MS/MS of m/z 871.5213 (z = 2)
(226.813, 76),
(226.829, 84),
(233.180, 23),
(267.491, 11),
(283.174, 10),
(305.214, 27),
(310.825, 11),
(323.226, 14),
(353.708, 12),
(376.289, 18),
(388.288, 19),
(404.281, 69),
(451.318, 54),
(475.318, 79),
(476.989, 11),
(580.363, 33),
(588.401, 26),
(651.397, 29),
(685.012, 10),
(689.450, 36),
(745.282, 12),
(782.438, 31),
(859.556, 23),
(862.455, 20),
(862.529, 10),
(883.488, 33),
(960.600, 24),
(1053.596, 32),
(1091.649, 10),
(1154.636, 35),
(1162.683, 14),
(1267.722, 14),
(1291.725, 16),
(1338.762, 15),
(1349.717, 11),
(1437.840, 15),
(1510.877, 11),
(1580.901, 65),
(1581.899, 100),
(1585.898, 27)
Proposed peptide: [+304.2071]-VALTGLTMAEK[+304.2071]
Reliability: 99%
Modified residues: a TMTpro tag on the N-terminus and a TMTpro tag on K11
Molecular formula: C65[13C]14H138N14[15N]4O22S
Calculated monoisotopic mass: 1741.0305 Da
Matched intensity: 53%
Backbone bonds with an ion: 9 of 10
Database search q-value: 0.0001
Order taken from the database: G5-L6
Annotation:
(226.813, 76) <n/a>,
(226.829, 84) <n/a>,
(233.180, 23) <n/a>,
(267.491, 11) <n/a>,
(283.174, 10) <n/a>,
(305.214, 27) <intact tag>,
(310.825, 11) <n/a>,
(323.226, 14) <n/a>,
(353.708, 12) <n/a>,
(376.289, 18) <a1+>,
(388.288, 19) <n/a>,
(404.281, 69) <b1+>,
(451.318, 54) <y1+>,
(475.318, 79) <b2+>,
(476.989, 11) <n/a>,
(580.363, 33) <y2+>,
(588.401, 26) <b3+>,
(651.397, 29) <y3+>,
(685.012, 10) <n/a>,
(689.450, 36) <b4+>,
(745.282, 12) <n/a>,
(782.438, 31) <y4+>,
(859.556, 23) <b6+>,
(862.455, 20) <n/a>,
(862.529, 10) <n/a>,
(883.488, 33) <y5+>,
(960.600, 24) <b7+>,
(1053.596, 32) <y7+>,
(1091.649, 10) <b8+>,
(1154.636, 35) <y8+>,
(1162.683, 14) <b9+>,
(1267.722, 14) <y9+>,
(1291.725, 16) <b10+>,
(1338.762, 15) <y10+>,
(1349.717, 11) <n/a>,
(1437.840, 15) <n/a>,
(1510.877, 11) <n/a>,
(1580.901, 65) <n/a>,
(1581.899, 100) <n/a>,
(1585.898, 27) <n/a>

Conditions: The proteins underwent trypsin digestion. What were the spectra measured on? Orbitrap Fusion Lumos.